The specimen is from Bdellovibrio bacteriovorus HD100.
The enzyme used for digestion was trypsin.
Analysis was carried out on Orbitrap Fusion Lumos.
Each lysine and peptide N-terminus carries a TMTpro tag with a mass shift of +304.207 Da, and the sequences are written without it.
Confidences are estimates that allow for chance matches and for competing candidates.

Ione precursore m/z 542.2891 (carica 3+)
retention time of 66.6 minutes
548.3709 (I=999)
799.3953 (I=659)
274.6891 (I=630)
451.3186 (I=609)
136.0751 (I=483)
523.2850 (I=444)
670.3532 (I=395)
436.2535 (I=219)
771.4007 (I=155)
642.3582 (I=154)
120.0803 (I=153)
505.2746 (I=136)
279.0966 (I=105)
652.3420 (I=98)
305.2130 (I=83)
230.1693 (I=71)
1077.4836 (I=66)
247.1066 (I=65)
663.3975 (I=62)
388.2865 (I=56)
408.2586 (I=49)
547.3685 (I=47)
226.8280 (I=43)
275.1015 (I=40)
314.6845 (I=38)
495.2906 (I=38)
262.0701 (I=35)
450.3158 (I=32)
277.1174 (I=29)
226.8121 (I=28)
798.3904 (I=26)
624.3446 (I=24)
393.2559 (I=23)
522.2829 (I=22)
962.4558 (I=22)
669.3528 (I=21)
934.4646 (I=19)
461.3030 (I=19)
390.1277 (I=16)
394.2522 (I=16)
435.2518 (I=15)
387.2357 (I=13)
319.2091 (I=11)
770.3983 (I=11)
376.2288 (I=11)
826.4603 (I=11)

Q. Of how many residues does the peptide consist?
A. 8 residues long.

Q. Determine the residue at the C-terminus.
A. Lysine, K.

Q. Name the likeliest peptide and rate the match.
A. MSFEYDPK, firm

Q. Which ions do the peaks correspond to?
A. 120.0803 = imm(F) | 136.0751 = imm(Y) | 274.6891 = y2++ | 277.1174 = int. FE | 279.0966 = int. YD | 305.2130 = tag ion | 408.2586 = a1 | 436.2535 = b1 | 451.3186 = y1 | 495.2906 = a2 | 505.2746 = b2-H2O | 523.2850 = b2 | 548.3709 = y2 | 642.3582 = a3 | 652.3420 = b3-H2O | 663.3975 = y3 | 670.3532 = b3 | 771.4007 = a4 | 799.3953 = b4 | 826.4603 = y4 | 934.4646 = a5 | 962.4558 = b5 | 1077.4836 = b6

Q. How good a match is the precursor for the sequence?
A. theoretical_mz=542.2894; error=-0.6 ppm.

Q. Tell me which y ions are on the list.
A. y1, y2, y3 and y4.